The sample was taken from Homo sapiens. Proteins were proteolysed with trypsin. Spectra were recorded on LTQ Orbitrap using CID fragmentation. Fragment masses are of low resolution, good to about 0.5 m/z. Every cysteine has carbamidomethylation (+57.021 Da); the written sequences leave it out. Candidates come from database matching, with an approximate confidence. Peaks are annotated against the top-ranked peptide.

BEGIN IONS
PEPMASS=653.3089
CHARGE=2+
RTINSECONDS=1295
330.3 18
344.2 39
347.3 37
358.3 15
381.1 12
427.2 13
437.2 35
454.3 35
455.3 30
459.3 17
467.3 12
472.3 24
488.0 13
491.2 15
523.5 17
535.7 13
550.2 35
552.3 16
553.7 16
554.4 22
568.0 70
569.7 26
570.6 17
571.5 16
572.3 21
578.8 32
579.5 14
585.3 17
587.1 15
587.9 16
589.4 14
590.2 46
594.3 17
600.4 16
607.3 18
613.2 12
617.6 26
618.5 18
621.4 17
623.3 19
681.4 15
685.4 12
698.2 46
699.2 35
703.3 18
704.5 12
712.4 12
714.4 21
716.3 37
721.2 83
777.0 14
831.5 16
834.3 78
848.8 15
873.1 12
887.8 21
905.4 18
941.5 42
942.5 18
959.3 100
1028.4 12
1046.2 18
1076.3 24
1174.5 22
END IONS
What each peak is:
| m/z | ion |
|---|---|
| 347.3 | y3 |
| 590.2 | y6 |
| 721.2 | y7 |
| 834.3 | y8 |
| 905.4 | y9 |
| 1076.3 | y11 |
| 472.3 | b6 |
| 585.3 | b7 |
| 716.3 | b8 |
| 831.5 | b9 |
| 959.3 | b11 |
| 1174.5 | b13 |
| 703.3 | y7-H2O |
| 454.3 | b6-H2O |
| 698.2 | b8-H2O |
| 941.5 | b11-H2O |
| 1028.4 | b12-H2O |
| 942.5 | b11-H2O iso1 |
Likeliest peptide: GTAGNALMDGASQL
P(correct): 99%
Modifications: none
Monoisotopic mass: 1304.6031 Da
Mass error: +0.1 ppm
Source protein: Fibrinogen beta chain (FGB, P02675)
Protein positions: 377-390
Cleavage: one end was not made by the enzyme